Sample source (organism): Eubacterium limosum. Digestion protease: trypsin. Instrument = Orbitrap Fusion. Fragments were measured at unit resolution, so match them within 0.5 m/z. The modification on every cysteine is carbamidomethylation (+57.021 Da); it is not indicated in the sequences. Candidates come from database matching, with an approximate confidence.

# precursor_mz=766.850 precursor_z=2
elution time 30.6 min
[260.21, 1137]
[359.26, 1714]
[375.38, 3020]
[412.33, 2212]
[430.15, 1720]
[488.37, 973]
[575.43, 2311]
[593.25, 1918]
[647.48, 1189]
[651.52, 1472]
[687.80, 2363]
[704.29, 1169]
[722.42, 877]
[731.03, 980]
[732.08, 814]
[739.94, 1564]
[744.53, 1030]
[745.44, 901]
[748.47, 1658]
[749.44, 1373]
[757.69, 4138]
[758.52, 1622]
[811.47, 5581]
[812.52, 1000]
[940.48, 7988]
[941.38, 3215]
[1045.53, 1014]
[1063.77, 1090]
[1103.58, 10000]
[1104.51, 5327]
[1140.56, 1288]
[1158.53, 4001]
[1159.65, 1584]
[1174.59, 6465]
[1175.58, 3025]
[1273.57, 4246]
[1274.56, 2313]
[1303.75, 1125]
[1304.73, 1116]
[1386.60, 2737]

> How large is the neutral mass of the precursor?
Take the m/z, subtract 1.00728, multiply what remains by 2, and you get 1531.685 Da.

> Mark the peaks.
260.21 y2+ +IK, 375.38 y3+ +D, 488.37 y4+ +L, 651.52 y5+ +Y, 811.47 y6+ +C, 940.48 y7+ +E, 1103.58 y8+ +Y, 1174.59 y9+ +A, 1303.75 y10+ +E, 687.80 y11++ +A, 359.26 b4+, 430.15 b5+ +A, 593.25 b6+ +Y, 722.42 b7+ +E, 1045.53 b9+ +CY, 1158.53 b10+ +L, 1273.57 b11+ +D, 1386.60 b12+ +I, 412.33 b5-H2O+, 704.29 b7-H2O+, 1140.56 b10-H2O+, 757.69 prec-H2O++, 812.52 y6+ isotope, 941.38 y7+ isotope, 1104.51 y8+ isotope, 1159.65 b10+ isotope, 1175.58 y9+ isotope, 1274.56 b11+ isotope, 1304.73 y10+ isotope

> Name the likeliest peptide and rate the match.
TGAEAYECYLDIK (0.99)

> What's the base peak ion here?
The peak at m/z 1103.58 is the ion y8+, which here means the last 8 residues (YECYLDIK), charge 1+.

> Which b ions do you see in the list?
b4, b5, b6, b7, b9, b10, b11 and b12.